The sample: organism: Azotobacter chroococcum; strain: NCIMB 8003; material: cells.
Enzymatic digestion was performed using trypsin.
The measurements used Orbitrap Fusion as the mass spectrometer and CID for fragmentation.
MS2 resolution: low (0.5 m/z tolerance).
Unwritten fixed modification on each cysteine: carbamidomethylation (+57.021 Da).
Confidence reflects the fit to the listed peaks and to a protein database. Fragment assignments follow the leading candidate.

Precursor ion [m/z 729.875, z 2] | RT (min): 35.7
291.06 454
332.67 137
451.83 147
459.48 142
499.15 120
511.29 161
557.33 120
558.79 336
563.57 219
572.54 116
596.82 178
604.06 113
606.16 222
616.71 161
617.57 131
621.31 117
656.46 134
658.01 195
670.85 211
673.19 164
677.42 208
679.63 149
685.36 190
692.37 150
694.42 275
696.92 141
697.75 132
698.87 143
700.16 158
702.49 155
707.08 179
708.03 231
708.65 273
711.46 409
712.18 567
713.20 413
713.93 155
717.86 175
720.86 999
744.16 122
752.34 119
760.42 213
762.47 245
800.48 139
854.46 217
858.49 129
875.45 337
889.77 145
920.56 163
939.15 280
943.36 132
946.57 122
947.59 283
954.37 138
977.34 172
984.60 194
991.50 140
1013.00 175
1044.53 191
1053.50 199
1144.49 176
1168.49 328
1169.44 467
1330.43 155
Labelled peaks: {"291.06": "y3", "606.16": "y6", "762.47": "y7", "875.45": "y8", "946.57": "y9", "656.46": "y12 2+", "1053.50": "b9", "1168.49": "b10", "720.86": "precursor-H2O 2+"}
Proposed sequence: FTTYAIRAEDGSK
Probability correct: 99%
PTMs: none; Elemental formula: C64H99N17O22; Calculated mass: 1457.7151 Da; Intensity explained: 22%; Cleavages seen: 7 of 12; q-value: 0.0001; Order not fixed by the main ion series: T2-Y4, A8-E9, G11-K13